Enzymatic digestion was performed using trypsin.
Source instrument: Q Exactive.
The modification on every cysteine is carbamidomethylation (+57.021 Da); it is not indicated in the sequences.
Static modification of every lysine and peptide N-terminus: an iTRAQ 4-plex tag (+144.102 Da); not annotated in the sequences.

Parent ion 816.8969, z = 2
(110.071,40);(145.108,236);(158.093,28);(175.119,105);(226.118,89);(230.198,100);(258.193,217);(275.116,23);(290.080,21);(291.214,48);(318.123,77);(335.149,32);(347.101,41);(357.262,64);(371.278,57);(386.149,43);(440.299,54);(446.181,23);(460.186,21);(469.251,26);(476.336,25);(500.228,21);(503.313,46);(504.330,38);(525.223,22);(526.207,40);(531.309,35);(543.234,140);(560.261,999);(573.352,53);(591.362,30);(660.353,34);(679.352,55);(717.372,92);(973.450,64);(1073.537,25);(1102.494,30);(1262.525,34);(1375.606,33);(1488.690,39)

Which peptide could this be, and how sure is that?
LLCEGLQDPQCR (prob. 0.99)

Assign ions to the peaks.
- 175.12: y1 +R
- 335.15: y2 +C
- 560.26: y4 +PQ
- 973.45: y8
- 1102.49: y9 +E
- 1262.53: y10 +C
- 1375.61: y11 +L
- 258.19: b1 +L
- 371.28: b2 +L
- 531.31: b3 +C
- 660.35: b4 +E
- 717.37: b5 +G
- 1073.54: b8 +LQD
- 158.09: y1-NH3
- 318.12: y2-NH3
- 446.18: y3-NH3
- 543.23: y4-NH3
- 230.20: a1
- 503.31: a3
- 226.12: internal-PQ
- 290.08: internal-CE
- 347.10: internal-CEG
- 386.15: internal-PQC
- 460.19: internal-LCEG
- 145.11: tag ion

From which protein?
Ribonuclease inhibitor (Rnh1, Q91VI7), residues 127 to 138.

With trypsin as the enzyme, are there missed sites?
No, none.